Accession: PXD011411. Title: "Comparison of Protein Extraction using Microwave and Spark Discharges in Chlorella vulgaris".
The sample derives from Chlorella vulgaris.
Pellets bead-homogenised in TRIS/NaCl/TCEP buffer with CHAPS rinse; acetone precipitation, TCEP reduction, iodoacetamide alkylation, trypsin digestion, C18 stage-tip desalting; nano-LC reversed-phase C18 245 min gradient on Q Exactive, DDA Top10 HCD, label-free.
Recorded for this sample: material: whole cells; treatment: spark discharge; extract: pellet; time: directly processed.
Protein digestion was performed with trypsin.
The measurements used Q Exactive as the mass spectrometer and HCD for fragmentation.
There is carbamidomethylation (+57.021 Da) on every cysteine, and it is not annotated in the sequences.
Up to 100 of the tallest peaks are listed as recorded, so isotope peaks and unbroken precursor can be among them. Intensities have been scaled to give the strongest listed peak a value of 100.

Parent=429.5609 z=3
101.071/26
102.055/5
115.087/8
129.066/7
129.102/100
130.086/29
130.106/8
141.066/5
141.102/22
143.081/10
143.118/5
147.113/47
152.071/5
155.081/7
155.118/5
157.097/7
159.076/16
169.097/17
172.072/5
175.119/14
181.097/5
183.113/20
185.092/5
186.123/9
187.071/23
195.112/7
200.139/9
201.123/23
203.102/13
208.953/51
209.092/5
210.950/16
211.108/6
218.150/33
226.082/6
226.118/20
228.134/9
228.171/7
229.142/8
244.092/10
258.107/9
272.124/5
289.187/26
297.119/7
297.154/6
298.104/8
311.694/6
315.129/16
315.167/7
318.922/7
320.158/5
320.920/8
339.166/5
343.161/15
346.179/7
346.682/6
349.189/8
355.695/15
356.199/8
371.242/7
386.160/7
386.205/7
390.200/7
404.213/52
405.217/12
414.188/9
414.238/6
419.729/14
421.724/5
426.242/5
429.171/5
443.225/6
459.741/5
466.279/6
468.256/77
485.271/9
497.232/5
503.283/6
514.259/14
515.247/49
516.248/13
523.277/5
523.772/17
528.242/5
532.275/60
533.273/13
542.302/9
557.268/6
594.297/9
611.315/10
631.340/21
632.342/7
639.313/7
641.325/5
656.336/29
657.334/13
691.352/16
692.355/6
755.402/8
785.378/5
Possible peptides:
1. VKDAAGNVQDAAK (prob. 0.99)
Modifications: none
Theoretical neutral mass: 1285.6626 Da
Precursor mass error: -1.4 ppm
Protein match: Antifreeze protein (D9Q98_007843, A0A9D4THP8)
Order not fixed by the main ion series: D3-A4, G6-N7
Interpreted peaks: 147.113 is y1, 218.150 is y2, 289.187 is y3, 404.213 is y4, 532.275 is y5, 631.340 is y6, 594.297 is y12^2, 228.171 is b2, 414.238 is b4, 485.271 is b5, 656.336 is b7, 755.402 is b8, 129.102 is y1-18, 130.086 is y1-17, 200.139 is y2-18, 201.123 is y2-17, 386.205 is y4-18, 514.259 is y5-18, 515.247 is y5-17, 785.378 is y8-17, 639.313 is b7-17, 320.158 is b7-17^2, 258.107 is internal DAA, 315.129 is internal QDA, 315.167 is internal KDA, 343.161 is internal VQD, 101.071 is Imm-Q, 130.106 is y1-18 iso1, 405.217 is y4 iso1, 516.248 is y5-17 iso1, 632.342 is y6 iso1, 657.334 is b7 iso1